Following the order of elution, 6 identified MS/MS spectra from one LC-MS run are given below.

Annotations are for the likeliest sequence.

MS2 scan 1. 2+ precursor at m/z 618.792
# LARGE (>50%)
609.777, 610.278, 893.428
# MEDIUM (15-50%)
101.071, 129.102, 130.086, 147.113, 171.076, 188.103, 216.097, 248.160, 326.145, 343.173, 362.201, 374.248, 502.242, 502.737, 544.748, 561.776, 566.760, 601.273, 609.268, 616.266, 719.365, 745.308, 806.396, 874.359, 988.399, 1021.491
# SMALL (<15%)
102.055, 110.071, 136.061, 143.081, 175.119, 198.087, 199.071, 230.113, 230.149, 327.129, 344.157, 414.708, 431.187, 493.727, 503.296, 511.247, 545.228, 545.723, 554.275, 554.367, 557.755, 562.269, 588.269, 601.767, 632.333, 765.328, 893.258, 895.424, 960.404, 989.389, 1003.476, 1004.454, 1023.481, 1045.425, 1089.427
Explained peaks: y(1) 147.113, y(3) 374.248, y(4) 503.296, y(5) 632.333, y(6) 719.365, y(7) 806.396, y(8) 893.428, y(9) 1021.491, y(9)++ 511.247, y(10)++ 561.776, b(2) 216.097, b(3) 344.157, b(4) 431.187, y(1)-H2O 129.102, y(1)-NH3 130.086, y(9)-H2O 1003.476, y(9)-NH3 1004.454, y(9)-H2O++ 502.242, y(9)-NH3++ 502.737, b(2)-H2O 198.087, b(2)-NH3 199.071, b(3)-H2O 326.145, b(3)-NH3 327.129, a(2) 188.103, p-NH3++ 610.278, int TQ 230.113, Imm-Q 101.071, Imm-E 102.055
Putative peptide: NTQSSSEEARK
Certainty: 0.99
Could also be: none
Cleavages seen: 9 of 10

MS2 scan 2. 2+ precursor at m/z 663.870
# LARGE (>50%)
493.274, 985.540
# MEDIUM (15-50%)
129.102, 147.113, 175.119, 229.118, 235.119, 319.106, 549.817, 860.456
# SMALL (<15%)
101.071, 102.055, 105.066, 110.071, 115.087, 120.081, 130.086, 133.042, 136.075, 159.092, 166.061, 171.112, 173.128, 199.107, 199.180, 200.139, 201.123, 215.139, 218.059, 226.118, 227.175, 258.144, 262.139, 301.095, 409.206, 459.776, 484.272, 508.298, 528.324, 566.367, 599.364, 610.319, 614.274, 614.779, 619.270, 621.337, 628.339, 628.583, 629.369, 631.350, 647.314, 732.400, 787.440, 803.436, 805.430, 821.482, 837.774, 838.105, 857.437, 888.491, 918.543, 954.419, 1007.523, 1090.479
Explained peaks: y(1) 147.113, y(4) 528.324, y(5) 629.369, y(7) 787.440, y(8) 888.491, y(9) 985.540, y(9)++ 493.274, y(10)++ 549.817, b(2) 229.118, y(1)-H2O 129.102, y(1)-NH3 130.086, y(9)-H2O++ 484.272, a(2) 201.123, int PT-CO 171.112, int PT 199.107, int PQ 226.118, Imm-Q 101.071
Putative peptide: LDIPTGTTPQRK
Certainty: 0.99
Could also be: none
Cleavages seen: 7 of 11

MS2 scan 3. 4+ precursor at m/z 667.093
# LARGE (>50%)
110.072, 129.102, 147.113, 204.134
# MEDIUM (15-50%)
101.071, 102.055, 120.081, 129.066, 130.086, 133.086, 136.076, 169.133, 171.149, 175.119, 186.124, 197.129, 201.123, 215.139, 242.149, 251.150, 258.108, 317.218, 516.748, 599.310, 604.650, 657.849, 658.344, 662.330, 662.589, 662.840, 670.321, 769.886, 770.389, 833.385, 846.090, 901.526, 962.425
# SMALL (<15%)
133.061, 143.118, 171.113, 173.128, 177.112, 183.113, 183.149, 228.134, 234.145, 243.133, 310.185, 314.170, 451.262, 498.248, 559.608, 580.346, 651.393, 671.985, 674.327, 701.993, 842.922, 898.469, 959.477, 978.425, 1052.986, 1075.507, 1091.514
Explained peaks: y(1) 147.113, y(2) 204.134, y(3) 317.218, y(8)++ 451.262, y(18)++ 959.477, y(24)+++ 846.090, b(16)+++ 559.608, y(1)-H2O 129.102, y(1)-NH3 130.086, y(2)-H2O 186.124, y(15)-NH3++ 769.886, y(16)-H2O++ 842.922, b(4)-NH3++ 183.113, b(20)-NH3++ 1052.986, p-NH3++++ 662.589, Imm-Q 101.071, Imm-E 102.055, Imm-H 110.072, Imm-F 120.081, p-NH3++++ isotope 662.840, y(15)-NH3++ isotope 770.389
Putative peptide: KPVGEVHSQFSTGHANSPC(cam)TIIIGK picked at isotope +1
Certainty: 0.90
Could also be: none
Cleavages seen: 7 of 24

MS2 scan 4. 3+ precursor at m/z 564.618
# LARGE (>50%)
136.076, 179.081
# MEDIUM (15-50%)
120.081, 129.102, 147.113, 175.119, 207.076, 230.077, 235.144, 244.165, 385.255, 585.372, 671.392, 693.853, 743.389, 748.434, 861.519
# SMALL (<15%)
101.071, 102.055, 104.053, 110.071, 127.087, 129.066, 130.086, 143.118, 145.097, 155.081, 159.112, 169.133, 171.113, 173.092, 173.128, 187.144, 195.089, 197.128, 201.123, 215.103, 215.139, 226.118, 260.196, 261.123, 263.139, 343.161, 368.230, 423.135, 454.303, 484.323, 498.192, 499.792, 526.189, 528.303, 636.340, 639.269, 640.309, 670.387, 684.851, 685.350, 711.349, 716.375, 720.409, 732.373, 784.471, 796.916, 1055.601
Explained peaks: y(1) 175.119, y(3) 385.255, y(4) 484.323, y(5) 585.372, y(6) 748.434, y(7) 861.519, y(8)++ 499.792, y(9) 1055.601, y(9)++ 528.303, y(11)++ 636.340, y(12)++ 693.853, y(13)++ 743.389, b(1) 207.076, y(3)-NH3 368.230, y(12)-H2O++ 684.851, a(1) 179.081, int VP-CO 169.133, int TV-CO 173.128, int GH 195.089, int VP 197.128, int TV 201.123, int VD 215.103, Imm-E 102.055, Imm-H 110.071, Imm-Y 136.076, y(12)-H2O++ isotope 685.350
Putative peptide: (carb)-YVDSEGHLYTVPIR
Certainty: 0.99
Could also be: none
Cleavages seen: 11 of 13

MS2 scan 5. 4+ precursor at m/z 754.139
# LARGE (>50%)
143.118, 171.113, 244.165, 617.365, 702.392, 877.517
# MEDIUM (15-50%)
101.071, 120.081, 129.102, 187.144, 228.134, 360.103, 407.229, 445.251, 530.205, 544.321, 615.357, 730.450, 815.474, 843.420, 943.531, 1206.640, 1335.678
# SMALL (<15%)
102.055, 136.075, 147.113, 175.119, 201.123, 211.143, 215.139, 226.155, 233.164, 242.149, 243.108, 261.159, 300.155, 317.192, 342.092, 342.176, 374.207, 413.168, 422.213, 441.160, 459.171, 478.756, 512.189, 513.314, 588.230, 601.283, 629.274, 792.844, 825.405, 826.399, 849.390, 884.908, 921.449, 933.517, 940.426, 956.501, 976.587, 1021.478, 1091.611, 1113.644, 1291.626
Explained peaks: y(1) 175.119, y(3) 317.192, y(4) 445.251, y(5) 544.321, y(6) 615.357, y(7) 702.392, y(8) 815.474, y(9) 943.531, y(11) 1113.644, b(2) 228.134, b(3) 342.176, b(8) 843.420, b(9) 956.501, b(8)-H2O 825.405, b(8)-NH3 826.399, Imm-Q 101.071, Imm-E 102.055
Putative peptide: VQNTSLEAIVQNASSDNQGIQLSAVQAAR picked at isotope +1
Certainty: 0.90
Could also be: none
Cleavages seen: 13 of 28
Probable co-eluting peptide: AVEDDVFIPLYPK, 2+, precursor 753.40. Ions: y(1) 147.113, b(2) 171.113, y(2) 244.165, b(3) 300.155, y(3) 407.229, b(5) 530.205, y(5) 617.365, b(6) 629.274, y(6) 730.450, y(7) 877.517, y(8) 976.587, y(9) 1091.611, y(10) 1206.640, y(11) 1335.678

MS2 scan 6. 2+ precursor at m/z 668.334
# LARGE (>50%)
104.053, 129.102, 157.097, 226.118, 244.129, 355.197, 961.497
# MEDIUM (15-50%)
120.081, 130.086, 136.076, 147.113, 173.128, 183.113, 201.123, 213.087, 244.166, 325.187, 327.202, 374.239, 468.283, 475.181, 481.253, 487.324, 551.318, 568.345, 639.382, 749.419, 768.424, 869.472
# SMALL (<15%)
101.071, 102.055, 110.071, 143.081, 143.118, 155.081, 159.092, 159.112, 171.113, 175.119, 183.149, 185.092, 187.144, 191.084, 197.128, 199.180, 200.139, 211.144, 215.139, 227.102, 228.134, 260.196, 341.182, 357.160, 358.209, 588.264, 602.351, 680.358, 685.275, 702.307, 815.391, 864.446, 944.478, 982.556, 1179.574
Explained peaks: y(1) 147.113, y(2) 260.196, y(3) 374.239, y(4) 487.324, y(5) 602.351, y(6) 749.419, y(7) 864.446, y(8) 961.497, y(8)++ 481.253, y(10) 1179.574, b(1) 157.097, b(2) 244.129, y(1)-NH3 130.086, y(8)-NH3 944.478, b(2)-H2O 226.118, b(3)-H2O 357.160, a(1) 129.102, int PD-CO 185.092, int LN-CO 200.139, int PD 213.087, int LN 228.134, int PDFD 475.181, int PDFDL 588.264, int PDFDLN 702.307, Imm-M 104.053, Imm-F 120.081
Putative peptide: (carb)-ISMPDFDLNLK
Certainty: 0.99
Could also be: none
Cleavages seen: 10 of 10

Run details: Species of origin: Homo sapiens. The sample: material: cell line; strain: TYKNUCP. Proteolysis was carried out with trypsin. Tandem mass spectra were obtained by HCD.